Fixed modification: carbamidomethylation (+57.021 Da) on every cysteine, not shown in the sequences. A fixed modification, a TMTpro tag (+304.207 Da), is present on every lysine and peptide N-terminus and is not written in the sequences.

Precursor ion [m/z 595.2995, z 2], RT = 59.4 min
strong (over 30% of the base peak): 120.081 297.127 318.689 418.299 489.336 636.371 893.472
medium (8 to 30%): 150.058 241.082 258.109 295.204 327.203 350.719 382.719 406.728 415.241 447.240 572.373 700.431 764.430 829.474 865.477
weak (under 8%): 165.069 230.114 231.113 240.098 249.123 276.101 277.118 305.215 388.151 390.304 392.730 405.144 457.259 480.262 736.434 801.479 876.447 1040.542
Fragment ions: y1 +M (150.06), y2 +F (297.13), b1 +L (418.30), b2 +A (489.34), b3 +M[+15.9949] (636.37), b4 +Q (764.43), b5 +E (893.47), b6 +F (1040.54), b3-CH4SO (572.37), b4-CH4SO (700.43), b5-CH4SO (829.47), b5-NH3 (876.45), a1 (390.30), a4 (736.43), a5 (865.48), internal QE-CO (230.11), internal QE-H2O (240.10), internal EF-CO (249.12), internal QE (258.11), internal M[+15.9949]Q (276.10), internal EF (277.12), internal M[+15.9949]QE (405.14), Imm-F (120.08), cleaved tag (305.22)
Match: LAM[+15.9949]QEFM
ID confidence: confident
Elemental formula: C46[13C]7H85N9[15N]2O15S2; Precursor mass error: +0.1 ppm; Matched intensity: 75%; Cleavages seen: 6 of 6; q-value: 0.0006; Cleavage: one end was not made by the enzyme

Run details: Source species: Mus musculus. The sample: extract: streptavidin-enriched biotinylated proteins; fraction: fraction 6. Digestion enzyme: trypsin. Fragmentation | HCD.